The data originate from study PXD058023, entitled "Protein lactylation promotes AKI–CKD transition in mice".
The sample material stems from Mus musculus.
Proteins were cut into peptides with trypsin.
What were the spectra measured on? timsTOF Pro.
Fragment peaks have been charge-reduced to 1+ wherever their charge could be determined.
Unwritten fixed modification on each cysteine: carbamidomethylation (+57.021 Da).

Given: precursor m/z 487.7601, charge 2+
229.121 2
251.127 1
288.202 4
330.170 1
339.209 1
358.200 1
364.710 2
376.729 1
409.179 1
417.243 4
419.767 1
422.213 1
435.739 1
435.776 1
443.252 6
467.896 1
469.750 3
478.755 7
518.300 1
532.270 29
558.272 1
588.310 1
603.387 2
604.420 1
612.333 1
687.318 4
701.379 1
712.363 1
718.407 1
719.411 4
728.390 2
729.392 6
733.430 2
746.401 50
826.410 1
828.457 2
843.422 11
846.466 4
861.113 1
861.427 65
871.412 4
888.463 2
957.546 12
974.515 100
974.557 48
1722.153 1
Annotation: 229.121: b2, 288.202: y2, 417.243: y3, 422.213: y6-H2O^2, 443.252: b3, 478.755: precursor-H2O^2, 532.270: y4, 558.272: b4, 687.318: b5, 728.390: y5-H2O, 746.401: y5, 843.422: y6-H2O, 861.427: y6, 974.515: precursor
Assignment: LDK(hib)DEIR (0.90)
Molecular formula: C41H71N11O16
Mass error: -2.4 ppm
Intensity explained: 71%
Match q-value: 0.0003
From protein: Reticulocalbin-1 (Rcn1, Q05186)
Protein positions: 258-264